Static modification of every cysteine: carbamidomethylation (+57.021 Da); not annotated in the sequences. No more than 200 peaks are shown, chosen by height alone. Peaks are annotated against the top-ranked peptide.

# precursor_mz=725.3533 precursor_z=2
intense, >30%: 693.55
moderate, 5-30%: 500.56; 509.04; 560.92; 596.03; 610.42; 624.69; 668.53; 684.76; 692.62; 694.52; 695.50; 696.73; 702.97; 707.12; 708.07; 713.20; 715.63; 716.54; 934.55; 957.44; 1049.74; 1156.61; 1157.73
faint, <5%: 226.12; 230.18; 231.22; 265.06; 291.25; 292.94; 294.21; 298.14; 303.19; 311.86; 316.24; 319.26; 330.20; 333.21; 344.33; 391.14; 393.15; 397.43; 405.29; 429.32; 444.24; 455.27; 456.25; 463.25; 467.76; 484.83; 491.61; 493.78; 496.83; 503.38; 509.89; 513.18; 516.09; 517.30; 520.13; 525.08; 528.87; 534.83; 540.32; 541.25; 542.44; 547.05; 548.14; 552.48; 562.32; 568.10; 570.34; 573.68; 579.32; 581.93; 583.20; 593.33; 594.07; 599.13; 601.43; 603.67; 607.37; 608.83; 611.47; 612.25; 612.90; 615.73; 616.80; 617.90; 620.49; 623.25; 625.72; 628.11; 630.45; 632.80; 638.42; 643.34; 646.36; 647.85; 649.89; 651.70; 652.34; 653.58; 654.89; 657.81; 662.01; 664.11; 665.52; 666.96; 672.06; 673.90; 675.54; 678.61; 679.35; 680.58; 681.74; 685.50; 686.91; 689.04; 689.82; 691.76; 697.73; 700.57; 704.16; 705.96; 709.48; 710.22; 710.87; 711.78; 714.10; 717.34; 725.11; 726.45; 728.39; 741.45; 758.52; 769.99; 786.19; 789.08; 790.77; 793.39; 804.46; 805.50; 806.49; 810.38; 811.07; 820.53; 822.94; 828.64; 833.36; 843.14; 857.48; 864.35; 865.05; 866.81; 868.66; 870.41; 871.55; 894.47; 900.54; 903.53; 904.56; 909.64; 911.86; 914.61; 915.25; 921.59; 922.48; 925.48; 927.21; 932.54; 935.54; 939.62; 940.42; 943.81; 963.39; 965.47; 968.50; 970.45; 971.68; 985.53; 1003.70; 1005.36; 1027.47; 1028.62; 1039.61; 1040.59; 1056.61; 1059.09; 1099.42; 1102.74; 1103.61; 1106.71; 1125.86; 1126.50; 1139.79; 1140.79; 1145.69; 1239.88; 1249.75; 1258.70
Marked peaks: 294.21 y2, 692.62 y5, 820.53 y6, 934.55 y7, 1049.74 y8, 330.20 b3, 758.52 b7, 914.61 b8, 1156.61 b10, 1102.74 y9-H2O, 716.54 prec-H2O++, 935.54 y7 13C, 1103.61 y9-H2O 13C, 1157.73 b10 13C
Rank 1: SLEADNQRLEM(+15.99)K [very high, 99%]
Monoisotopic mass: 1448.6929 Da | Precursor mass error: -0.6 ppm | Bond coverage: 7 of 11 | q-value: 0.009 | Order taken from the database: S1-E3, L9-E10, M11-K12

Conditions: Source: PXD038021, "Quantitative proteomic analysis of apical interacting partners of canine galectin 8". Derived from Canis lupus familiaris. Conditions of this sample: treatment: GST-galectin 8 pull-down; extract: apical biotinylation and two-step affinity purification. Proteins were digested with trypsin. Acquisition details: instrument LTQ Orbitrap Elite, fragmentation CID. Expect fragment mass errors of up to 0.5 m/z.